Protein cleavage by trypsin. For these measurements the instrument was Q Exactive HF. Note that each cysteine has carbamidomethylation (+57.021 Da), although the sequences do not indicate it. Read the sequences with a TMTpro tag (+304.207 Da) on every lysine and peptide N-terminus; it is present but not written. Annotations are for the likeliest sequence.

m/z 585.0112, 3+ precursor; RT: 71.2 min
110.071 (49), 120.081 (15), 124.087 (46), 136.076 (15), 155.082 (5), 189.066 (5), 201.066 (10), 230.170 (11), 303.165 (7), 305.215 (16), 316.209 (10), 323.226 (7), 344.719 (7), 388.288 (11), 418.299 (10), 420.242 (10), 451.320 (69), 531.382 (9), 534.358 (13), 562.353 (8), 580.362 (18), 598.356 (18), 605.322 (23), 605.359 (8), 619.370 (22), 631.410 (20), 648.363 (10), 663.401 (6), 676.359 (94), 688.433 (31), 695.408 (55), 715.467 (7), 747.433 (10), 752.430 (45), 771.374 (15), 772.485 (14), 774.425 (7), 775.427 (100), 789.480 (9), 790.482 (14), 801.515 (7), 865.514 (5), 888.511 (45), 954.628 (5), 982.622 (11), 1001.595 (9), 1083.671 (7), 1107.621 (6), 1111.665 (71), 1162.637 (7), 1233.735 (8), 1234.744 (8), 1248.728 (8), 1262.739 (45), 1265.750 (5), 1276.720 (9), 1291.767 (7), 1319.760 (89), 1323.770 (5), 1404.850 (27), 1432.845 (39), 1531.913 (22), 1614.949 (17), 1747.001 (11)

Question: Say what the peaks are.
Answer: 451.320 is y1, 598.356 is y2, 695.408 is y3, 752.430 is y4, 865.514 is y5, 420.242 is b1, 605.322 is b3, 676.359 is b4, 775.427 is b5, 888.511 is b6, 1001.595 is b7, 534.358 is y2-CH4SO, 631.410 is y3-CH4SO, 688.433 is y4-CH4SO, 801.515 is y5-CH4SO, 648.363 is a4, 747.433 is a5, 305.215 is whole tag

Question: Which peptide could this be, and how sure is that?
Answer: DQGAVLLGPM(ox)K, 0.99

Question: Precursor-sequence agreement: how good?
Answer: The theoretical value, m/z 585.0106, yields a relative error of +1.0 ppm.

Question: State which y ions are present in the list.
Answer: y1, y2, y3, y4 and y5.